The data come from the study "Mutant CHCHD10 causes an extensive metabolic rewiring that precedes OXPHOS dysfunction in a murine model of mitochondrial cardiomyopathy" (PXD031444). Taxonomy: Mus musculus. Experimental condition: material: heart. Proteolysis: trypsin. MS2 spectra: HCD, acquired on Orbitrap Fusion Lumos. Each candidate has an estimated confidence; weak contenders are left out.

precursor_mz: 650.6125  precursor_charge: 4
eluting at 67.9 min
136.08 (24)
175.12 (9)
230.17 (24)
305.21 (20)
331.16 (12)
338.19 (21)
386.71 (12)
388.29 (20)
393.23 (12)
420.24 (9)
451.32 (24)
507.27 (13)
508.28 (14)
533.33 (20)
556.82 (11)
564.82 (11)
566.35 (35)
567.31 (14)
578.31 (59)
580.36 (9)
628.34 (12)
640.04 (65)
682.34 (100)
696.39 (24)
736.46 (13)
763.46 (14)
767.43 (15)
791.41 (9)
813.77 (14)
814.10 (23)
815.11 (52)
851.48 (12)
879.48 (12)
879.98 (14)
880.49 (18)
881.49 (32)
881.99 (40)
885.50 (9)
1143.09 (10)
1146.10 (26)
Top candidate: [TMTpro]-FDDPK[TMTpro]FEVIDK[TMTpro]PQS plus a sodium ion in place of a proton (+21.982 Da), site not determined (confidence 40%) / anything else (confidence 60%)
Neutral mass: 2598.421 Da
Identified fragments:
ion	m/z
intact tag	305.21
y3	331.16
y7²⁺	556.82
b2	567.31
y11³⁺	640.04
b3	682.34
y4	763.46